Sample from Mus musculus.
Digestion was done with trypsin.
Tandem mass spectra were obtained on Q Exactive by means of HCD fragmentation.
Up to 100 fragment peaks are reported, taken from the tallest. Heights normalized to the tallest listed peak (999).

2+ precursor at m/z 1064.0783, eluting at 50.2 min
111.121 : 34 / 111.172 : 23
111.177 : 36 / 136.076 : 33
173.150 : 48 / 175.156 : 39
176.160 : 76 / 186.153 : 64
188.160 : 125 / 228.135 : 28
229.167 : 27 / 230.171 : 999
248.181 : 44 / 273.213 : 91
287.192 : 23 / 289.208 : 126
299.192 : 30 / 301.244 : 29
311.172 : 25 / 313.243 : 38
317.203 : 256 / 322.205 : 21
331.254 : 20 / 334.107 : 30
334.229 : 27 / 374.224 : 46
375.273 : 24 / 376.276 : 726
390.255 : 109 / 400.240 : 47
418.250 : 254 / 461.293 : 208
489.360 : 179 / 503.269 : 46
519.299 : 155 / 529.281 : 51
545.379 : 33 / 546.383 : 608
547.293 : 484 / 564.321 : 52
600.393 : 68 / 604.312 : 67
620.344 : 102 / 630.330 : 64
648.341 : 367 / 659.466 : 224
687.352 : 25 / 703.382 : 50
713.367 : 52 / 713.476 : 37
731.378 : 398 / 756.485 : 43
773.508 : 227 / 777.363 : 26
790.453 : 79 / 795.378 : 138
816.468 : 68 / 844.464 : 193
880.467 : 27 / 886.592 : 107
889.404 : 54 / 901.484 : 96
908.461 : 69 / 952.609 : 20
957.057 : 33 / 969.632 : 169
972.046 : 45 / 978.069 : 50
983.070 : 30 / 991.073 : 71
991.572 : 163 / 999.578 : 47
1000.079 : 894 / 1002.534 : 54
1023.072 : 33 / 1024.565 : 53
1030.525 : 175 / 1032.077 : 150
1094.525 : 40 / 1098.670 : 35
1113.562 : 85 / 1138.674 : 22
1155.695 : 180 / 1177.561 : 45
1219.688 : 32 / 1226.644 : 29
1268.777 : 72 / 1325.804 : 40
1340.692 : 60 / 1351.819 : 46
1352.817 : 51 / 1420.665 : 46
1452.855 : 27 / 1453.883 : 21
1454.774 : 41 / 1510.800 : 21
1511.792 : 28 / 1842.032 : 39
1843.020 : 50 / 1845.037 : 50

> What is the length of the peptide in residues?
15 residues long.

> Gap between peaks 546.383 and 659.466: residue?
A residue mass of 113.084, that of leucine or isoleucine (L/I), matches the observed gap of 113.083.

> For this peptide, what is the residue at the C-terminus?
K, lysine.

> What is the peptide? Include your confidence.
(+229.16)-STETM(+15.99)IGEM(+15.99)INLGLK(+229.16) (prob. 99%)

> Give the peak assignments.
230.17  whole tag
289.21  a1
317.20  b1
334.11  internal GEM(+15.99)
376.28  y1
390.26  a2
400.24  b2-H2O
418.25  b2
489.36  y2
519.30  a3
529.28  b3-H2O
546.38  y3
547.29  b3
620.34  a4
630.33  b4-H2O
648.34  b4
659.47  y4
731.38  b5-CH4SO
756.49  y5-NH3
773.51  y5
777.36  b5-H2O
795.38  b5
844.46  b6-CH4SO
880.47  a6
886.59  y6
901.48  b7-CH4SO
908.46  b6
969.63  y7-CH4SO
1030.53  b8-CH4SO
1032.08  precursor-CH4SO++
1094.53  b8
1098.67  y8-CH4SO
1155.70  y9-CH4SO
1177.56  b9-CH4SO
1219.69  y9
1268.78  y10-CH4SO

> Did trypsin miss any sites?
Zero missed sites.

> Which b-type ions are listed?
b1, b2, b3, b4, b5, b6 and b8.